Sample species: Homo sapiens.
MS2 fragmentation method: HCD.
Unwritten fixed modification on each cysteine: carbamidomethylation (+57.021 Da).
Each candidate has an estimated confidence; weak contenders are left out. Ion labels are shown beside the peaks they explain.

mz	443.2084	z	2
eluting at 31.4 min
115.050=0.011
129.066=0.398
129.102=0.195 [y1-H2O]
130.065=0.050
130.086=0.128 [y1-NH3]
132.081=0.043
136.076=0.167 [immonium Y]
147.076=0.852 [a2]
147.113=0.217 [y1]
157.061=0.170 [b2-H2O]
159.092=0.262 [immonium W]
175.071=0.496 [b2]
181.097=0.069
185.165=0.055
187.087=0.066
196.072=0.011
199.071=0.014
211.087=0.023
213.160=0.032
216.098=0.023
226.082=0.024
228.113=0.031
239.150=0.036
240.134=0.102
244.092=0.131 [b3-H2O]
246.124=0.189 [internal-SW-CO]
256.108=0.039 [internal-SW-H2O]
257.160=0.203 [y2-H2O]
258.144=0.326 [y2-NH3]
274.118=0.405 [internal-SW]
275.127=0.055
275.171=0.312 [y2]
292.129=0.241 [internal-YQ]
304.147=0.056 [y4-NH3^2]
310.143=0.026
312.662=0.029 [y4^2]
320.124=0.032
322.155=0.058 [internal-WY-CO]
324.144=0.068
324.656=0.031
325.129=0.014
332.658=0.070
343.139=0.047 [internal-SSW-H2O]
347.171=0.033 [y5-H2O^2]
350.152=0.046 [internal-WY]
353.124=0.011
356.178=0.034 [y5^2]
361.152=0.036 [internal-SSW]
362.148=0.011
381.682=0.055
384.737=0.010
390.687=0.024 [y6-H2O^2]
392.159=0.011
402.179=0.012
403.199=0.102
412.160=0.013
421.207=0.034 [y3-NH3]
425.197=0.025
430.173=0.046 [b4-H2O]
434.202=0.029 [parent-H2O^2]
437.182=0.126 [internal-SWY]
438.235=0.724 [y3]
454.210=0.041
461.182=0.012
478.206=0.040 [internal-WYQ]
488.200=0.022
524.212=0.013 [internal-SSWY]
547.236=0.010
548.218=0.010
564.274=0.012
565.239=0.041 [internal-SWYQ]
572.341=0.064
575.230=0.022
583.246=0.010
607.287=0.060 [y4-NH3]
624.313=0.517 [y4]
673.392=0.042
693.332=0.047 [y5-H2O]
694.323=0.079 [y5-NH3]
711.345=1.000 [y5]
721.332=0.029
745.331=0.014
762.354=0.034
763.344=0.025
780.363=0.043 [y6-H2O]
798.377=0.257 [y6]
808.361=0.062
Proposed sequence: SSSWYQK
How sure: secure, 99%
PTMs: none | Calculated monoisotopic mass: 884.4028 Da | Matched intensity: 80% | Bonds covered: 6 of 6 | Protein: Inositol polyphosphate 5-phosphatase OCRL (OCRL, Q01968) | Precursor neutral mass: 884.402 Da | Residues the ladder does not order: none